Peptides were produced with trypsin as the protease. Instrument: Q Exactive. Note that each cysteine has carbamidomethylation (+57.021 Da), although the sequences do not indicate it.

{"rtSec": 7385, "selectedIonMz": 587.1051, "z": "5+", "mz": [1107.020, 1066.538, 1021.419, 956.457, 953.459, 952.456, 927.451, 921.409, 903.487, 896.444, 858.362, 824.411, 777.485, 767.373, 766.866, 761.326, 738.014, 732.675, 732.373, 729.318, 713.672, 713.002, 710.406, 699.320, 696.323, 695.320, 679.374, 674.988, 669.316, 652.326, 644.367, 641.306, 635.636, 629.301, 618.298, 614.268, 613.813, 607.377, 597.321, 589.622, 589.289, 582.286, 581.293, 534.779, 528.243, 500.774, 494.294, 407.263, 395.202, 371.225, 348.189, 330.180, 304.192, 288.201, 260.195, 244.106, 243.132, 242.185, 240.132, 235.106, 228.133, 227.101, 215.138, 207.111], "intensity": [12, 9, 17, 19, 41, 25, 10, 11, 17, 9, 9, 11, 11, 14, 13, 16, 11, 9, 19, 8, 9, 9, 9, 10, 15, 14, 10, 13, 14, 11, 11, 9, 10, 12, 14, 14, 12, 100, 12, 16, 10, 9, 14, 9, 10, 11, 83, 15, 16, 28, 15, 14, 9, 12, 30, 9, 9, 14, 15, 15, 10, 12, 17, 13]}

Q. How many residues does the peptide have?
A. It contains 27 residues.

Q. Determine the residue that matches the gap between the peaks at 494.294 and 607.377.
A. The spacing of 113.083 matches leucine or isoleucine (L/I), whose residue mass is 113.084.

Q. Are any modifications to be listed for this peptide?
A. No.

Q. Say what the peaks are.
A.
260.20  y2 +LK
407.26  y3 +F
494.29  y4 +S
607.38  y5 +I
304.19  y5(2+)
777.49  y7 +GL
242.19  b2 +KI
371.23  b3 +E
597.32  b5 +PE
710.41  b6 +L
534.78  b9(2+) +KDD
613.81  b11(2+) +SA
589.29  b16(3+)
618.30  b17(3+) +S
738.01  b21(3+)
330.18  int. ISF-H2O
348.19  int. ISF
589.62  b16(3+) 13C

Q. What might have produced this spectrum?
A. KIEPELKDDSAVTSHDSSTNGLISFLK (almost certain)

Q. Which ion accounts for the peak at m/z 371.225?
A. mz=371.225; ion=b3; description=the first 3 residues (KIE), charge 1+

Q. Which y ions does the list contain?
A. y2, y3, y4, y5 and y7.

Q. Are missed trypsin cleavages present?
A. Yes, 2: after K1 and K7.